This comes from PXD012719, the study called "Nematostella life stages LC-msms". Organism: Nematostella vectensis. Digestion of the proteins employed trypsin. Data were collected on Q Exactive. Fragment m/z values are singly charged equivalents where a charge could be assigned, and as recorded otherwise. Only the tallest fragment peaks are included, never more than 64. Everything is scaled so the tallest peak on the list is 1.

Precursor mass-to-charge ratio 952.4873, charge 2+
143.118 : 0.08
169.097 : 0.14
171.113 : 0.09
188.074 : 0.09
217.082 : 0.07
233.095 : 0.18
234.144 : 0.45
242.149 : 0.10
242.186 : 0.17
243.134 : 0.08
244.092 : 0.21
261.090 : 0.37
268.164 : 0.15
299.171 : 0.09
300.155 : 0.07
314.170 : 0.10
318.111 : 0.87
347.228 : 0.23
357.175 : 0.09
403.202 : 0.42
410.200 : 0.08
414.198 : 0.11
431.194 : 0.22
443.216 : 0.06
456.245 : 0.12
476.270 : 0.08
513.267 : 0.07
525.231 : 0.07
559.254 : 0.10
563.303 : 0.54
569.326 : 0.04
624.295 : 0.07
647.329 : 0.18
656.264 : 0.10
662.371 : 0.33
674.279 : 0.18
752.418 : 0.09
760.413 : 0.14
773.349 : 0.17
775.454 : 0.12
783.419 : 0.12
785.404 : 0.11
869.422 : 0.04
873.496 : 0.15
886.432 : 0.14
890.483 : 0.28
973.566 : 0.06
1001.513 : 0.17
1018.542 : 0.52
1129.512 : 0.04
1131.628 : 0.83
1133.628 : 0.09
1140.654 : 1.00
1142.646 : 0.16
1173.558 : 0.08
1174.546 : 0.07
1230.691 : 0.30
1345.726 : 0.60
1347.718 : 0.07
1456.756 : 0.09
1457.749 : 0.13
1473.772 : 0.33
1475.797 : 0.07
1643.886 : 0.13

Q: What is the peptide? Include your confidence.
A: MEGLQDVIQDIVSEIKS (high, 99%)

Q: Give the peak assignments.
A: 143.118 (GL-CO internal), 171.113 (GL internal), 217.082 (SE internal), 233.095 (a2), 234.144 (y2), 242.149 (LQ internal), 242.186 (IK internal), 243.134 (EI internal), 244.092 (QD internal), 261.090 (b2), 299.171 (GLQ internal), 300.155 (EGL internal), 318.111 (b3), 347.228 (y3), 357.175 (LQD internal), 403.202 (a4), 414.198 (GLQD internal), 431.194 (b4), 456.245 (LQDV internal), 476.270 (y4), 559.254 (b5), 563.303 (y5), 656.264 (b6-H2O), 662.371 (y6), 674.279 (b6), 773.349 (b7), 775.454 (y7), 886.432 (b8), 890.483 (y8), 1001.513 (y9-NH3), 1018.542 (y9), 1129.512 (b10), 1131.628 (y10), 1230.691 (y11), 1345.726 (y12), 1456.756 (y13-NH3), 1457.749 (y13-NH3 13C), 1473.772 (y13), 1643.886 (y15)

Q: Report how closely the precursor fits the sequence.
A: Taking 952.4877 as the calculated m/z, the error equals -0.4 ppm.